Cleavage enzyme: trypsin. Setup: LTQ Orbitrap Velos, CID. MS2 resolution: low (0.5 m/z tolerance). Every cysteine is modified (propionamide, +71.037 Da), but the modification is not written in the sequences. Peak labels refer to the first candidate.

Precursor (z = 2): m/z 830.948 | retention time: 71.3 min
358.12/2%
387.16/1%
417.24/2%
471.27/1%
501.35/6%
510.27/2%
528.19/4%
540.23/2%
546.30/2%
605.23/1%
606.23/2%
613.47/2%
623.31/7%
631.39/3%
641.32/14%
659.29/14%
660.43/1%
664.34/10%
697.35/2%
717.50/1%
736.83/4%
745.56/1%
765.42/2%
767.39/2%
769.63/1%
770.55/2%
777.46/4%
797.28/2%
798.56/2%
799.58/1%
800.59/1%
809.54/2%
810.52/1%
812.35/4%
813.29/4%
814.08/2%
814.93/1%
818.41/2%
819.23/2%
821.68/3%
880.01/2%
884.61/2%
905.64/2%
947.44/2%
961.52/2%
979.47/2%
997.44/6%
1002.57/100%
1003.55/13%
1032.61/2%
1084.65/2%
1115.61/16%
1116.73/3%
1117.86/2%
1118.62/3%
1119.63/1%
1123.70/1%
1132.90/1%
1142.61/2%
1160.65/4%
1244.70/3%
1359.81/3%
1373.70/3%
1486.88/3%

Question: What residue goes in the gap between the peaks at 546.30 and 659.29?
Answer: The separation is 112.99, consistent with leucine or isoleucine (L/I) at residue mass 113.08.

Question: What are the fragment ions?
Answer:
* 501.35 = y4
* 664.34 = y5 +Y
* 777.46 = y6 +L
* 905.64 = y7 +Q
* 1002.57 = y8 +P
* 1115.61 = y9 +L
* 1244.70 = y10 +E
* 1359.81 = y11 +D
* 736.83 = y12(2+) +L
* 546.30 = b5
* 659.29 = b6 +L
* 997.44 = b9 +PQL
* 1160.65 = b10 +Y
* 1373.70 = b12 +NV
* 1486.88 = b13 +L
* 528.19 = b5-H2O
* 641.32 = b6-H2O
* 631.39 = a6
* 660.43 = b6 isotope
* 1003.55 = y8 isotope
* 1116.73 = y9 isotope

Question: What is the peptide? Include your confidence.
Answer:
1. TSLDELPQLYNVLR (confidence 99%)

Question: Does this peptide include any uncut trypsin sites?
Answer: No site was missed.

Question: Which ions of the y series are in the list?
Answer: y4, y5, y6, y7, y8, y9, y10, y11 and y12.